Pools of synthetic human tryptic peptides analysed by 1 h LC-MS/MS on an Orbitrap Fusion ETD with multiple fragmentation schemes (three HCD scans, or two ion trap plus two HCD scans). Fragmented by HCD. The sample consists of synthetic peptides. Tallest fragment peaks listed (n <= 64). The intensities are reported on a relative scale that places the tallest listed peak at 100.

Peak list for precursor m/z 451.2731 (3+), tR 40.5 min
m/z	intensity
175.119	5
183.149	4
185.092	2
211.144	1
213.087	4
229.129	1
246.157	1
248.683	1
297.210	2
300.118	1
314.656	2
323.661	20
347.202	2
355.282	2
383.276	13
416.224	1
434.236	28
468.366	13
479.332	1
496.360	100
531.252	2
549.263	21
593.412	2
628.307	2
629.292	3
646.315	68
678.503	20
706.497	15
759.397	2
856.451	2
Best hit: RLLIPLPDSTAR [0.99]
Modifications: none
Matched intensity: 100%
Neutral mass: 1350.797 Da
Peak identities: y1 175.119 | y2 246.157 | y3 347.202 | y4 434.236 | y5 549.263 | y6 646.315 | y6++ 323.661 | y7 759.397 | y8 856.451 | b3 383.276 | b4 496.360 | b4++ 248.683 | b5 593.412 | b5++ 297.210 | b6 706.497 | y2-NH3 229.129 | y4-H2O 416.224 | y5-H2O 531.252 | y6-H2O 628.307 | y6-NH3 629.292 | y6-H2O++ 314.656 | b4-NH3 479.332 | a3 355.282 | a4 468.366 | a6 678.503 | int IP-CO 183.149 | int PD-CO 185.092 | int IP 211.144 | int PD 213.087 | int PDS 300.118